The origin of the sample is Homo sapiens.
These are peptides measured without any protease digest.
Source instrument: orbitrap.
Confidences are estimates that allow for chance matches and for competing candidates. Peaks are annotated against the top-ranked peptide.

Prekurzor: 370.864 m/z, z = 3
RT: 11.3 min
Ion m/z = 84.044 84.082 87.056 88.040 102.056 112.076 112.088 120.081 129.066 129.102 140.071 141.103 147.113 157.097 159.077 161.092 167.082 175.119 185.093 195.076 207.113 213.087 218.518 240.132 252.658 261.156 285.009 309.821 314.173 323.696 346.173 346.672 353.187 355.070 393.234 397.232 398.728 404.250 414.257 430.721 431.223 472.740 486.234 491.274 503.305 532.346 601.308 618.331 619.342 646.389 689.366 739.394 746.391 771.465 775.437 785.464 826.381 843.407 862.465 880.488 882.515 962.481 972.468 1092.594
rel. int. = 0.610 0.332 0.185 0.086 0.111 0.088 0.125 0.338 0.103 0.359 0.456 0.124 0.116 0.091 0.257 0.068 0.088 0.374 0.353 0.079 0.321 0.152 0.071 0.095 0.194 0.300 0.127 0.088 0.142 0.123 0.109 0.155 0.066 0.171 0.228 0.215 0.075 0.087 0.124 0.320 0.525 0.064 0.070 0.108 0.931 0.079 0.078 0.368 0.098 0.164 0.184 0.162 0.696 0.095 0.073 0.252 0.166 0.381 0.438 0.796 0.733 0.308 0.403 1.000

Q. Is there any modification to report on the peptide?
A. Nope.

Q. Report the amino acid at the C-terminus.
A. That is lysine (K).

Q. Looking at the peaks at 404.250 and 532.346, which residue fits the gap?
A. Here the gap is 128.096, a match for lysine (K) with its residue mass of 128.095.

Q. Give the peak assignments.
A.
- 147.113: y(1)+ +K
- 404.250: y(3)+ +KE
- 532.346: y(4)+ +K
- 646.389: y(5)+ +N
- 323.696: y(5)++
- 397.232: y(6)++ +F
- 880.488: y(7)+ +S
- 491.274: y(8)++ +T
- 129.102: y(1)-H2O+
- 213.087: b(2)-H2O+
- 102.056: a(1)+
- 84.044: Imm-E-H2O
- 84.082: Imm-K-NH3
- 87.056: Imm-N
- 120.081: Imm-F

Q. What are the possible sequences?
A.
1. ETSFNKKEK (prob. 99%)

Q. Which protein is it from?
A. Nuclear pore complex protein Nup85 (NUP85, Q9BW27), residues 36 to 44.

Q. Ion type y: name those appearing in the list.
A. y1, y3, y4, y5, y6, y7 and y8.

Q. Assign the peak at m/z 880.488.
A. The peak at m/z 880.488 is the ion y(7)+, which here means the last 7 residues (SFNKKEK), charge 1+.